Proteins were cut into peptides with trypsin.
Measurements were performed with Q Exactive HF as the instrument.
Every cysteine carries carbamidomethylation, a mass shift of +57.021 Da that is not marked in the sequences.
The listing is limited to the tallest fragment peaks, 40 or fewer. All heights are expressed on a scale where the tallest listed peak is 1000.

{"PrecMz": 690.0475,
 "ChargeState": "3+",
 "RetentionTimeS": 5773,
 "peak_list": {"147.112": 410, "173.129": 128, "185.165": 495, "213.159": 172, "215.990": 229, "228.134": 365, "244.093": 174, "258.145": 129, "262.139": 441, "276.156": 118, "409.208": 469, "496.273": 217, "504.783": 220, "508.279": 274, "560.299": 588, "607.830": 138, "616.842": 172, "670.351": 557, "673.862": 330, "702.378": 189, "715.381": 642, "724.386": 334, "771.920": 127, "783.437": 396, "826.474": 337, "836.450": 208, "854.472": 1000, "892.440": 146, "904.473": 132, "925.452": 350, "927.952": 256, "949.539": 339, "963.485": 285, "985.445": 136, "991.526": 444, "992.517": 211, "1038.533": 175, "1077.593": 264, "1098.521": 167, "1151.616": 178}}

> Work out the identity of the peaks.
854.472 -> b8, 715.381 -> b13-H2O^2, 560.299 -> b10^2, 670.351 -> b6, 185.165 -> VL-CO internal, 409.208 -> y3, 991.526 -> b9, 262.139 -> y2, 147.112 -> y1, 783.437 -> b7, 228.134 -> IN internal, 949.539 -> y8, 826.474 -> a8, 724.386 -> b13^2, 673.862 -> b12^2, 508.279 -> y4, 1077.593 -> y9, 496.273 -> b9^2, 836.450 -> y7, 213.159 -> VL internal, 616.842 -> b11^2, 607.830 -> y10^2, 771.920 -> b14-H2O^2

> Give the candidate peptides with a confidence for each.
RGDVLELAHQINTIVFDK
Chance of being right: 0.99

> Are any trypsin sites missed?
1: after R1.

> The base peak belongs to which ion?
For m/z 854.472, the assignment is b8: the first 8 residues (RGDVLELA), charge 1+.

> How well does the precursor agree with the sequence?
Computed m/z 690.0444, giving +4.5 ppm error.